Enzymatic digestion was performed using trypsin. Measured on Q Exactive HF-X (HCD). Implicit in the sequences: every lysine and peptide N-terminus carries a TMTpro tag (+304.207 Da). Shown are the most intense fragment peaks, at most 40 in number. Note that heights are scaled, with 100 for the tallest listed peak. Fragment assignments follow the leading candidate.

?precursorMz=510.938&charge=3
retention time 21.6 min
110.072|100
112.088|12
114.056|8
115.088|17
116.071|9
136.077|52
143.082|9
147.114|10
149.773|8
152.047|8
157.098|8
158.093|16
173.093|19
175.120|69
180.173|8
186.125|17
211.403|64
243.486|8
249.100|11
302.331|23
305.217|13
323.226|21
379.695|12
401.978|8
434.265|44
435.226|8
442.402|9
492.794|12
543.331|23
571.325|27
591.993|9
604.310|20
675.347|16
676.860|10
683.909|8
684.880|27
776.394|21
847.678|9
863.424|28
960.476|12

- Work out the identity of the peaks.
  175.120 is y1+; 604.310 is y5+; 675.347 is y6+; 776.394 is y7+; 863.424 is y8+; 960.476 is y9+; 434.265 is b1+; 571.325 is b2+; 158.093 is y1-NH3+; 379.695 is y7-H2O++; 543.331 is a2+; 173.093 is internal-TA; 110.072 is H immonium; 112.088 is R-NH3 immonium; 305.217 is intact tag

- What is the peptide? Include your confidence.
  EHPSTANTVDR (almost certain)

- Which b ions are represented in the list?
  b1 and b2.

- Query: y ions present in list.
  y1, y5, y6, y7, y8 and y9.

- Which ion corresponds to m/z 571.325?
  The peak at m/z 571.325 comes from b2+, that is, the first 2 residues (EH), charge 1+.